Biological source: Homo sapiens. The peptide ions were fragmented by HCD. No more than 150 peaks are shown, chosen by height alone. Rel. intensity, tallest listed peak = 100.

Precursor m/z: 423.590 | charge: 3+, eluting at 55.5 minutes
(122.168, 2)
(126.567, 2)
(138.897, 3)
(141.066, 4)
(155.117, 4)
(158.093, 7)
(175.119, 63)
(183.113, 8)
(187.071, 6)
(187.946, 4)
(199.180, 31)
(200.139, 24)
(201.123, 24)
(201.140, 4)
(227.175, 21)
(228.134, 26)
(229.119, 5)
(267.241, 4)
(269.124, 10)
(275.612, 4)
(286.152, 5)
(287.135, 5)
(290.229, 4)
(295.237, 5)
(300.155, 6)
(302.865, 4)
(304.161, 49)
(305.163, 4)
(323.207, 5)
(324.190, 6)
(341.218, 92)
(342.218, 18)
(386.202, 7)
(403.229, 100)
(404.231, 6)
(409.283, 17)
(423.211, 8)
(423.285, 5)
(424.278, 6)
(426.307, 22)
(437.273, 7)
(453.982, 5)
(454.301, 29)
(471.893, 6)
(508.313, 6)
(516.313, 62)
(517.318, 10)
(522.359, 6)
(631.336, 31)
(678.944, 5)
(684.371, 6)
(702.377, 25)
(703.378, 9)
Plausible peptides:
* LLNLLADLVER	99%
Mods: none; Elemental formula: C57H101N15O17; Calculated mass: 1267.7500 Da; Matched intensity: 86%; Precursor neutral mass: 1267.748 Da; Order not fixed by the main ion series: none
Explained peaks: 175.119 = y1, 304.161 = y2, 403.229 = y3, 516.313 = y4, 631.336 = y5, 702.377 = y6, 227.175 = b2, 341.218 = b3, 454.301 = b4, 158.093 = y1-NH3, 286.152 = y2-H2O, 287.135 = y2-NH3, 386.202 = y3-NH3, 684.371 = y6-H2O, 323.207 = b3-H2O, 324.190 = b3-NH3, 437.273 = b4-NH3, 199.180 = a2, 426.307 = a4, 187.071 = internal AD, 200.139 = internal LN-CO, 201.123 = internal DL-CO, 228.134 = internal LN, 229.119 = internal DL, 300.155 = internal LAD, 201.140 = internal LN-CO+i, 305.163 = y2+i, 342.218 = b3+i, 404.231 = y3+i, 517.318 = y4+i, 703.378 = y6+i